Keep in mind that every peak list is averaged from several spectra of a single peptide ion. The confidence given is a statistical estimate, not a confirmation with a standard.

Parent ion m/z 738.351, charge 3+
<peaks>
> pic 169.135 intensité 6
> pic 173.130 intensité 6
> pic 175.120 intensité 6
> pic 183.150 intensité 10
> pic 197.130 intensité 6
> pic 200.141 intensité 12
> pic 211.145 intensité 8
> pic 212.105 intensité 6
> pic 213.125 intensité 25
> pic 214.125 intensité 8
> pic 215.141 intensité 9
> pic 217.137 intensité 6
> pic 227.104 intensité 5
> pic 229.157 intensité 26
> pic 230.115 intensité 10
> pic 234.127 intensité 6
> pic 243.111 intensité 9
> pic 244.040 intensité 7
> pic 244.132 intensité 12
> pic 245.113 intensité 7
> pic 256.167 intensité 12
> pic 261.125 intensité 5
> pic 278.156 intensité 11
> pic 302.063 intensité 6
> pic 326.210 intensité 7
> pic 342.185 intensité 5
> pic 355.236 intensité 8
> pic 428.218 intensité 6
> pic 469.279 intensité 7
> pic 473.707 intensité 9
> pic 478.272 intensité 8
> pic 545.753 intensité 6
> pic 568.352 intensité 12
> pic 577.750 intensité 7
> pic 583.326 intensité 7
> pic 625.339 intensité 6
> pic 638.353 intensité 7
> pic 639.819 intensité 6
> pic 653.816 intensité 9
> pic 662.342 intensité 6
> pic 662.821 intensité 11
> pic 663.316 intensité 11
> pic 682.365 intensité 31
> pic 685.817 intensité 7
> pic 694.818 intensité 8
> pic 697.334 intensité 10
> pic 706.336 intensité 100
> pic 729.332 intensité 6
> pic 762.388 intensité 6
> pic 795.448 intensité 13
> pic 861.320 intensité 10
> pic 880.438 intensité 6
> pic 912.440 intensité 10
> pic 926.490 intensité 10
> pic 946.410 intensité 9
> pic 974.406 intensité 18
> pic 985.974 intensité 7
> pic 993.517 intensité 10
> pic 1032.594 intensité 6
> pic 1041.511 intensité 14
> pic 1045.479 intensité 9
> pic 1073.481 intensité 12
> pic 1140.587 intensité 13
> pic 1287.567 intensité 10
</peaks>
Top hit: GANFGYDNLVVDMLGFSIMK and a sodium ion in place of a proton (+21.982 Da), position not fixed by the fragments
P(correct): 99%
Protein: 2-dehydro-3-deoxyphosphooctonate aldolase (kdsA, P0A715)
Identified fragments: 682.365 [y6+], 974.406 [b9+], 1041.511 [y9+], 795.448 [y7+], 1140.587 [y10+], 1073.481 [b10+], 278.156 [y2+], 926.490 [y8+], 1287.567 [b12+], 861.320 [b8+], 912.440 [y16++], 946.410 [a9+], 1045.479 [a10+], 243.111 [b3+], 478.272 [y4+], 985.974 [y17++], 625.339 [y5+], 261.125 [y2-NH3+]

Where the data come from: The specimen is from Escherichia coli. Fragmentation mode: HCD.